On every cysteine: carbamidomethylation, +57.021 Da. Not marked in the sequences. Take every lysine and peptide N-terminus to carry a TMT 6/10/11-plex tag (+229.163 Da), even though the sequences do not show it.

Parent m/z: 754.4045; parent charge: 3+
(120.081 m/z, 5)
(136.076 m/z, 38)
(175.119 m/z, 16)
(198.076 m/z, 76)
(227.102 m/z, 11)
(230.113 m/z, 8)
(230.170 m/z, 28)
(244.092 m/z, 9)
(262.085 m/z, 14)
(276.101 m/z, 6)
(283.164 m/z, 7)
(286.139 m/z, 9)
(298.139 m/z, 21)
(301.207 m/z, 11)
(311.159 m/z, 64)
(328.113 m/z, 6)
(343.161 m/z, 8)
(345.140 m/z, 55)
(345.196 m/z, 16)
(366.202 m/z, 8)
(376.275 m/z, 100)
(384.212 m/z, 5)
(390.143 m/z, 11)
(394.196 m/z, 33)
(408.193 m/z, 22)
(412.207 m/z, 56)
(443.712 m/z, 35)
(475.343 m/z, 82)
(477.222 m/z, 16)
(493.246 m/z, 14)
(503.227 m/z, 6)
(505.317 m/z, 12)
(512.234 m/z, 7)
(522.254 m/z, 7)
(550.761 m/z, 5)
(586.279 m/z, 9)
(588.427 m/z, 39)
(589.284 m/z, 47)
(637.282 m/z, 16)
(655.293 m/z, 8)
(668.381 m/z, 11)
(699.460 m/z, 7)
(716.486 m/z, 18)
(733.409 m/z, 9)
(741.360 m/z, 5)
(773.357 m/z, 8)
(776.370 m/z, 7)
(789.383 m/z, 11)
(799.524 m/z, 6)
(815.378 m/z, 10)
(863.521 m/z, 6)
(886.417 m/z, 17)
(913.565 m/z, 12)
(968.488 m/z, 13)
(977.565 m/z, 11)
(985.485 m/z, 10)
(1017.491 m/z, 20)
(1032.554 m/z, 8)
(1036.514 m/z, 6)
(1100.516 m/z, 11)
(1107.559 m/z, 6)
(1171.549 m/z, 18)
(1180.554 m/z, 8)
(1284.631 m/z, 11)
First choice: DPM[+15.9949]PEAVDAINM[+15.9949]QLVK, 0.99
PTMs: oxidation on M3 and oxidation on M12; Elemental formula: C92[13C]8H167N21[15N]2O31S2; Matched intensity: 43%; Bonds covered: 13 of 15; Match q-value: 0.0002; Protein's organism: Oceanidesulfovibrio marinus; Observed mass: 2260.192 Da; Order not shown by the fragments: P2-M3, P4-E5
Fragment matches:
m/z 376.275: y1
m/z 475.343: y2
m/z 588.427: y3
m/z 716.486: y4
m/z 863.521: y5
m/z 977.565: y6
m/z 345.196: b1
m/z 589.284: b3
m/z 815.378: b5
m/z 886.417: b6
m/z 985.485: b7
m/z 1100.516: b8
m/z 1171.549: b9
m/z 1284.631: b10
m/z 699.460: y4-NH3
m/z 799.524: y5-CH4SO
m/z 913.565: y6-CH4SO
m/z 1036.514: b8-CH4SO
m/z 286.139: int(AVD)
m/z 298.139: int(PEA)
m/z 390.143: int(NM[+15.9949]Q)
m/z 503.227: int(INM[+15.9949]Q)
m/z 512.234: int(PEAVD)
m/z 230.170: cleaved tag

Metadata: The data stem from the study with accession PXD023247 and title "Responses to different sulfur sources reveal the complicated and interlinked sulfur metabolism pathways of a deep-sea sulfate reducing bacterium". Material from Oceanidesulfovibrio marinus was analysed. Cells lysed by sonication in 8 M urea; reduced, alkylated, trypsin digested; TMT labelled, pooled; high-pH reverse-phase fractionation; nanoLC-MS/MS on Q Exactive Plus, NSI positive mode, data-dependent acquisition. Sample details: run type: fraction series; strain: CS1; material: cells. Proteins were digested with trypsin. Data were collected with HCD fragmentation on Q Exactive Plus.